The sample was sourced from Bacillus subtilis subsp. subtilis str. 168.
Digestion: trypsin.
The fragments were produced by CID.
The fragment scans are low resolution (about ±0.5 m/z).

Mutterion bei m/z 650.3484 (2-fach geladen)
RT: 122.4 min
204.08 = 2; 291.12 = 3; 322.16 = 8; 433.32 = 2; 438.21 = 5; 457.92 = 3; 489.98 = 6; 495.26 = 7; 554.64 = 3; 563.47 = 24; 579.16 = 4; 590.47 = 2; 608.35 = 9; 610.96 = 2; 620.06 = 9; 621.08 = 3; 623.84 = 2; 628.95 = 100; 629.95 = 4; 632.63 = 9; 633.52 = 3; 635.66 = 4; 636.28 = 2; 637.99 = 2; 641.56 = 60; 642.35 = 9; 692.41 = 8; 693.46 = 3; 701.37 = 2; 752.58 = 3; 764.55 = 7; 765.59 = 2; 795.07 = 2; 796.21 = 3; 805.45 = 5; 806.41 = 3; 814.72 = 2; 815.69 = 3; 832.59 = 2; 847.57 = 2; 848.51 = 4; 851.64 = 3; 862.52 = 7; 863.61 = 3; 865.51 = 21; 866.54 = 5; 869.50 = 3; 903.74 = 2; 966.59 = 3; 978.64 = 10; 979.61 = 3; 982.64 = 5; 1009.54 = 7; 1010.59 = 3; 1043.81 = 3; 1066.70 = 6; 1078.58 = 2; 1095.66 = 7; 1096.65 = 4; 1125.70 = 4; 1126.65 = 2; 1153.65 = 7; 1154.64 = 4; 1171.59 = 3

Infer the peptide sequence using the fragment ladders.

Precursor (2+) at m/z 650.3484: neutral mass 1298.682 Da.

Stepping through the y ions from the C-terminus, beginning from water plus a proton (19.018):
y? 291.12: +272.10 = a gap (residues unknown)
y? 438.21: +147.09 = F
y? 495.26: +57.05 = G
y? 608.35: +113.09 = L/I
y? 764.55: +156.20 = R
y? 865.51: +100.96 = T
y? 978.64: +113.13 = L/I
y? 1125.70: +147.06 = F
MH+ exceeds the last y ion by 173.99, corresponding to tentatively S + S

b ladder, starting at 1.007 for a proton, read from the N-terminus:
b? 322.16: +321.15 = a gap (residues unknown)
b? 692.41: +370.25 = a gap (residues unknown)
b? 805.45: +113.04 = L/I
b? 862.52: +57.07 = G
b? 1009.54: +147.02 = F
b? 1066.70: +57.16 = G
b? 1153.65: +86.95 = S
Taking water and the last b ion from MH+ leaves 128.03 = K/Q

Putting the steps together: [173.99]FLTRLGFGS(K/Q). This is not a full sequence. Mass does not tell L from I, so L stands for either.

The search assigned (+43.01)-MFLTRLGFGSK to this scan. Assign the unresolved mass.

The gap of 173.99 is (+43.01)-M, calculated 174.046.
The whole peptide comes to 1298.681 Da, against 1298.682 measured.

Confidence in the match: 90%
Marked peaks: prec-18^2 at 641.56, y10^2 at 563.47, y8 at 865.51, y9 at 978.64, y6 at 608.35, b5 at 692.41, b2 at 322.16, b7 at 862.52, y5 at 495.26, b10 at 1153.65, b8 at 1009.54, y7 at 764.55, b9 at 1066.70, b6 at 805.45, y8 13C at 866.54, y4 at 438.21, y10 at 1125.70, b10 13C at 1154.64, y8-17 at 848.51, b8 13C at 1010.59, y3 at 291.12, b5 13C at 693.46, b7 13C at 863.61, b6 13C at 806.41, y9 13C at 979.61, y8^2 at 433.32, y8-18 at 847.57, y7 13C at 765.59, y10 13C at 1126.65, y6-18 at 590.47